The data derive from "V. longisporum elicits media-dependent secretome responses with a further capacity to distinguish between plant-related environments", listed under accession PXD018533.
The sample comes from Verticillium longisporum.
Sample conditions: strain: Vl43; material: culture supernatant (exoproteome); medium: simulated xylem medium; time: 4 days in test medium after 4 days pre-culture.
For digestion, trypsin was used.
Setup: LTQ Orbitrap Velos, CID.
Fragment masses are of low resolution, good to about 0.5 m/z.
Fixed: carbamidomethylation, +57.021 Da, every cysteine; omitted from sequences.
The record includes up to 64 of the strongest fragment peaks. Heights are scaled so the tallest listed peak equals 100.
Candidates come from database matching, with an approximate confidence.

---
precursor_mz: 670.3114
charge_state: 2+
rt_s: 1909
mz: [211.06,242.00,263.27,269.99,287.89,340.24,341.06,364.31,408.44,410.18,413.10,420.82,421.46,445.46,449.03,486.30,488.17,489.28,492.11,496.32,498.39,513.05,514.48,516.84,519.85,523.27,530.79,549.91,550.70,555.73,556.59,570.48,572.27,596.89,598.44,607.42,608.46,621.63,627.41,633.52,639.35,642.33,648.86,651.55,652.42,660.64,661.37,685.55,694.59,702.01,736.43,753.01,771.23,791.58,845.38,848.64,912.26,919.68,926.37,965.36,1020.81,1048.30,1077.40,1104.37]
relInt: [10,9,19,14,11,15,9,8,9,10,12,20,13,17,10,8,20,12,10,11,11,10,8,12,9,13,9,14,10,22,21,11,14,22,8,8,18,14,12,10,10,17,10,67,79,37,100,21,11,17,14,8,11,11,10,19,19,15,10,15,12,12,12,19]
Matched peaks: 263.27 -> y2 +DE | 421.46 -> y4 +TG | 685.55 -> b6 | 848.64 -> b7 +Y | 919.68 -> b8 +A | 1020.81 -> b9 +T | 661.37 -> parent-H2O 2+
Candidates, best first:
#1 KIWAGEYATGDE, probability 0.99
Modifications: none; Calculated mass: 1338.6092 Da; Precursor mass error: -0.7 ppm; Share of listed intensity explained: 19%; Cleavages seen: 5 of 11; Observed mass: 1338.608 Da; Stretches of unproven order: K1-E6, D11-E12